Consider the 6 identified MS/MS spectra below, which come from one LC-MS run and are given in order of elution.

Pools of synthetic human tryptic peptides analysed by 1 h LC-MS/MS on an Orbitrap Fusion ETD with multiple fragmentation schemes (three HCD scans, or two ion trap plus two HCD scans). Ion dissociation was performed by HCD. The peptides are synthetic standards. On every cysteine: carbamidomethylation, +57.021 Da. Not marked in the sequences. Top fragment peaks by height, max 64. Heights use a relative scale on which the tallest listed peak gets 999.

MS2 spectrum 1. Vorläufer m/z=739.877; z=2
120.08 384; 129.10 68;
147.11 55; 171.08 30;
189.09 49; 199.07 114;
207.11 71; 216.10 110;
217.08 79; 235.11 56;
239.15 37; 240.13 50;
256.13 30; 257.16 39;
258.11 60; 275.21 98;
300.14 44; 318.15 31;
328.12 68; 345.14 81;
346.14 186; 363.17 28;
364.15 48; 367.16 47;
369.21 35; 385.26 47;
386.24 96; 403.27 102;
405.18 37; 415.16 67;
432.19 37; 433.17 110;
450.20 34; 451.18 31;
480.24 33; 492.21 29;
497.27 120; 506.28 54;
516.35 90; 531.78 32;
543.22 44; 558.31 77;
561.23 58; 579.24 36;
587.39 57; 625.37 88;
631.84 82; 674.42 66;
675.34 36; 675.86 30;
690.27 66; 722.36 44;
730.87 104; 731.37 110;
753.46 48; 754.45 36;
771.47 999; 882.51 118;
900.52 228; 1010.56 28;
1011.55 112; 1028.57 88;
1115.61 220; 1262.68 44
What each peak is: [(120.08, "immonium F"), (129.10, "y1-H2O+"), (147.11, "y1+"), (189.09, "a2+"), (199.07, "b2-H2O+"), (207.11, "SF-CO internal"), (216.10, "SQ internal"), (217.08, "b2+"), (235.11, "SF internal"), (256.13, "PSA internal"), (257.16, "QK internal"), (258.11, "QE internal"), (275.21, "y2+"), (345.14, "SQE internal"), (346.14, "b3-H2O+"), (363.17, "FSQ internal"), (364.15, "b3+"), (369.21, "PSAL internal"), (385.26, "y3-H2O+"), (386.24, "y7++"), (403.27, "y3+"), (433.17, "b4-H2O+"), (450.20, "SFSQ internal"), (451.18, "b4+"), (492.21, "FSQE internal"), (497.27, "PSALQ internal"), (506.28, "y9-NH3++"), (516.35, "y4+"), (558.31, "y10++"), (561.23, "b5-H2O+"), (579.24, "b5+"), (587.39, "y5+"), (625.37, "PSALQK internal"), (631.84, "y11++"), (674.42, "y6+"), (690.27, "b6-H2O+"), (730.87, "precursor-H2O++"), (731.37, "precursor-H2O++ M+1"), (753.46, "y7-H2O+"), (771.47, "y7+"), (882.51, "y8-H2O+"), (900.52, "y8+"), (1010.56, "y9-H2O+"), (1011.55, "y9-NH3+"), (1028.57, "y9+"), (1115.61, "y10+"), (1262.68, "y11+")]
First choice: ESFSQEPSALQKK (very strong)
Share of listed intensity explained: 88%; Observed mass: 1477.739 Da; Order not fixed by the main ion series: E1-S2

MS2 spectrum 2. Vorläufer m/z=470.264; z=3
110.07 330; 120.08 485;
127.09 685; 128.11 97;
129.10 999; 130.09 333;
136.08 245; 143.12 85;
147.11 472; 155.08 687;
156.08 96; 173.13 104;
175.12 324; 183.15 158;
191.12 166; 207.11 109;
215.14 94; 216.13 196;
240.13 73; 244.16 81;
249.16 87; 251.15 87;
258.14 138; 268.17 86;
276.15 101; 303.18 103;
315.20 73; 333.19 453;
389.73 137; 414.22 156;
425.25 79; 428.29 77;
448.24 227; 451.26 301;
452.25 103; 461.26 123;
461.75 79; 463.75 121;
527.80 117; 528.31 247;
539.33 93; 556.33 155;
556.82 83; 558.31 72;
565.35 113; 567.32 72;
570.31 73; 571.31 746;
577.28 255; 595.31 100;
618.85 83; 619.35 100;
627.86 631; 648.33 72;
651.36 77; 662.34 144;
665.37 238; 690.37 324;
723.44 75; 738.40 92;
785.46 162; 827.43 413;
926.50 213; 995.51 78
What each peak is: [(110.07, "immonium H"), (127.09, "a2+"), (129.10, "y1-H2O+"), (130.09, "y1-NH3+"), (147.11, "y1+"), (155.08, "b2+"), (216.13, "SK internal"), (251.15, "HL internal"), (258.14, "y2-H2O+"), (268.17, "b3+"), (276.15, "y2+"), (315.20, "SKV internal"), (414.22, "y7++"), (428.29, "LSKV internal"), (448.24, "y4+"), (451.26, "y12+++"), (463.75, "y8++"), (527.80, "y9++"), (567.32, "b11++"), (571.31, "y10++"), (577.28, "y5+"), (618.85, "y11-H2O++"), (619.35, "y11-NH3++"), (627.86, "y11++"), (690.37, "y6+"), (827.43, "y7+"), (926.50, "y8+")]
First choice: GPLSKVHLETAEK (very strong)
Share of listed intensity explained: 61%; Observed mass: 1407.770 Da; Order not fixed by the main ion series: T10-A11

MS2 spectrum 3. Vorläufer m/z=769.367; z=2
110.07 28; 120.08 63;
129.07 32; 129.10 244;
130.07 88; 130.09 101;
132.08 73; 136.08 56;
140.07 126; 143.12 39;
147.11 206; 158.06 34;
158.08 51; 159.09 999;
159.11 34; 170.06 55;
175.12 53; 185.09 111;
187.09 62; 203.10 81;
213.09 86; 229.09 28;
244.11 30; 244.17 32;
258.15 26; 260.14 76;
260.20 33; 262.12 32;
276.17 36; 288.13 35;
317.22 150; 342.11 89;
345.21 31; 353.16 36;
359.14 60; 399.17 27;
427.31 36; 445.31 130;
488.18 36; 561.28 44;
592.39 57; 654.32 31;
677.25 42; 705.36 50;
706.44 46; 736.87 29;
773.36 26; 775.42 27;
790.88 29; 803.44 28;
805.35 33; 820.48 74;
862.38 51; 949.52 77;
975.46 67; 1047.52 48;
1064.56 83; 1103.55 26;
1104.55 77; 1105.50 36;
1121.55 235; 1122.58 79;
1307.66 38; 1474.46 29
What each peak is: [(120.08, "immonium F"), (129.10, "y1-H2O+"), (130.09, "y1-NH3+"), (147.11, "y1+"), (159.09, "immonium W"), (203.10, "a2+"), (213.09, "b2-H2O+"), (229.09, "NN internal"), (260.14, "TW-CO internal"), (260.20, "y2+"), (262.12, "NF internal"), (276.17, "FK internal"), (288.13, "TW internal"), (317.22, "y3+"), (359.14, "WGD internal"), (399.17, "b3-H2O+"), (427.31, "y4-H2O+"), (445.31, "y4+"), (488.18, "WGDE internal"), (561.28, "y10++"), (592.39, "y5+"), (654.32, "y11++"), (706.44, "y6+"), (803.44, "y7-NH3+"), (820.48, "y7+"), (949.52, "y8+"), (1047.52, "y9-NH3+"), (1103.55, "y10-H2O+"), (1104.55, "y10-NH3+"), (1121.55, "y10+"), (1307.66, "y11+")]
First choice: ETWGDENNFKGIK (very strong)
Share of listed intensity explained: 66%; Observed mass: 1536.719 Da; Order not fixed by the main ion series: E1-T2, G4-D5

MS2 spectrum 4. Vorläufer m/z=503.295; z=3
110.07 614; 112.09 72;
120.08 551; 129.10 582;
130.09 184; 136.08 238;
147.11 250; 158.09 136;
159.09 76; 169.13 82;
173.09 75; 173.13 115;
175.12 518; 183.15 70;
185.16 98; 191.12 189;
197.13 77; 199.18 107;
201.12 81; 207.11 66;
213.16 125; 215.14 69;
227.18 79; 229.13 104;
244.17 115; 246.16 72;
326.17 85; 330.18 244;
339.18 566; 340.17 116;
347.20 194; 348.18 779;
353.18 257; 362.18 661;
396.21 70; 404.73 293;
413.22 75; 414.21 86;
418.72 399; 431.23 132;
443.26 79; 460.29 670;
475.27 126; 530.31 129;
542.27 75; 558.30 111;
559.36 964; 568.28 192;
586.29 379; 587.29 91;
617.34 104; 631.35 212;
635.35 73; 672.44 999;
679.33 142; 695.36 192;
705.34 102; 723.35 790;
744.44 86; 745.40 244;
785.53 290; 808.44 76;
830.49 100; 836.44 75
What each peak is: [(110.07, "immonium H"), (112.09, "immonium R-NH3"), (158.09, "y1-NH3+"), (173.09, "AT internal"), (175.12, "y1+"), (185.16, "LV-CO internal"), (197.13, "LT-H2O internal"), (199.18, "LL-CO internal"), (213.16, "LV internal"), (215.14, "LT internal"), (227.18, "LL internal"), (229.13, "y2-NH3+"), (246.16, "y2+"), (330.18, "y3-NH3+"), (347.20, "y3+"), (353.18, "b6-H2O++"), (362.18, "b6++"), (414.21, "b3+"), (418.72, "b7++"), (443.26, "y4-NH3+"), (460.29, "y4+"), (475.27, "b8++"), (558.30, "a5+"), (559.36, "y5+"), (568.28, "b5-H2O+"), (586.29, "b5+"), (672.44, "y6+"), (695.36, "a6+"), (705.34, "b6-H2O+"), (723.35, "b6+"), (785.53, "y7+"), (808.44, "a7+"), (836.44, "b7+")]
First choice: EQRATHLLVLTAR (very strong)
Share of listed intensity explained: 60%; Observed mass: 1506.863 Da; Order not fixed by the main ion series: E1-R3, A4-T5

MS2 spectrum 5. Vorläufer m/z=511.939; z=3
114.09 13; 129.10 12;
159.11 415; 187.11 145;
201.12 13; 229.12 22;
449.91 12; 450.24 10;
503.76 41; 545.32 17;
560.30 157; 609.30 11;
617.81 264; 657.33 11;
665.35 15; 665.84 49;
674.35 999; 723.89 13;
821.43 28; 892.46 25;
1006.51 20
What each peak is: [(129.10, "y1-H2O+"), (159.11, "a2+"), (187.11, "b2+"), (201.12, "LD-CO internal"), (229.12, "LD internal"), (449.91, "y11+++"), (503.76, "y8++"), (545.32, "y4+"), (560.30, "y9++"), (609.30, "y10-NH3++"), (617.81, "y10++"), (657.33, "y5-NH3+"), (665.35, "y11-H2O++"), (665.84, "y11-NH3++"), (674.35, "y5+"), (723.89, "y12++"), (821.43, "y6+"), (892.46, "y7+"), (1006.51, "y8+")]
First choice: SVLDLNAFERQNK (very strong)
Share of listed intensity explained: 99%; Observed mass: 1532.795 Da; Order not fixed by the main ion series: R10-K13

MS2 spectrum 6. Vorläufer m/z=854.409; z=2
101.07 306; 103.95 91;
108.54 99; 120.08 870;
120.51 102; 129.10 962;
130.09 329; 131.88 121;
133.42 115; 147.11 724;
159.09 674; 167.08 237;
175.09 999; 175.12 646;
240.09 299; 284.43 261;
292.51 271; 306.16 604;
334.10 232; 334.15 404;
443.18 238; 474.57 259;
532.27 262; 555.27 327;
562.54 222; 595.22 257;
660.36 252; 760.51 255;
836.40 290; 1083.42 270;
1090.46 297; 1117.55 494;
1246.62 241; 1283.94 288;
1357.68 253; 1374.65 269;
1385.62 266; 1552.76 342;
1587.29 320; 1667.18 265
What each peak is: [(101.07, "immonium Q"), (120.08, "immonium F"), (129.10, "y1-H2O+"), (130.09, "y1-NH3+"), (147.11, "y1+"), (159.09, "immonium W"), (306.16, "a2+"), (334.15, "b2+"), (660.36, "y5+"), (1117.55, "y9+"), (1374.65, "y11+")]
First choice: FWQEGVWDRDLEK (strong)
Share of listed intensity explained: 42%; Observed mass: 1706.803 Da; Order not fixed by the main ion series: F1-W2, Q3-E4, G5-D8, R9-E12